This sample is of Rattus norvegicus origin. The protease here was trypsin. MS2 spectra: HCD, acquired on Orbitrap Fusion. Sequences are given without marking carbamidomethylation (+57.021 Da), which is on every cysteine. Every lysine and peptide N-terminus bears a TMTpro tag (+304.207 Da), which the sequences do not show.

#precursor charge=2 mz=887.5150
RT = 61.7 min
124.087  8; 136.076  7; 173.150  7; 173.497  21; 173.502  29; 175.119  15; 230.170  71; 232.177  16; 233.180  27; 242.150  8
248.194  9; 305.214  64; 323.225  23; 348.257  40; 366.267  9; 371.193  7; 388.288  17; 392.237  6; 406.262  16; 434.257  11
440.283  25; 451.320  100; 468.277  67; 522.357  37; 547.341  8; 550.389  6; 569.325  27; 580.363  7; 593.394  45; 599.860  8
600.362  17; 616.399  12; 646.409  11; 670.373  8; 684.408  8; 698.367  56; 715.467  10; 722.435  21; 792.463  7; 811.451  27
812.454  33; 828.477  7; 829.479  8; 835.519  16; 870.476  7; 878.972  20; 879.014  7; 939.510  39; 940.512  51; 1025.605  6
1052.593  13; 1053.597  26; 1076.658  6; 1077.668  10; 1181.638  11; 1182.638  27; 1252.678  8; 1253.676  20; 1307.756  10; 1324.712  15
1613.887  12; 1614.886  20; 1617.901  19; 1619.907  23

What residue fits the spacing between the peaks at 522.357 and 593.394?
It works out to 71.037, which fits alanine (A) (residue mass 71.037).

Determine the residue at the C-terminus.
That is lysine (K).

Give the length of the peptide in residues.
Peptide length = 10 residues.

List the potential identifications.
1. YTELQLEAAK (0.99)

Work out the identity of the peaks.
451.320 y1, 522.357 y2, 593.394 y3, 722.435 y4, 835.519 y5, 1076.658 y7, 468.277 b1, 569.325 b2, 698.367 b3, 811.451 b4, 939.510 b5, 1052.593 b6, 1181.638 b7, 1252.678 b8, 440.283 a1, 670.373 a3, 371.193 internal-ELQ, 136.076 imm(Y), 305.214 tag ion

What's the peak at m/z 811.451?
The annotation at m/z 811.451 is b4, which stands for the first 4 residues (YTEL), charge 1+.

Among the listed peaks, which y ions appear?
y1, y2, y3, y4, y5 and y7.

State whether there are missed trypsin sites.
Count: 0.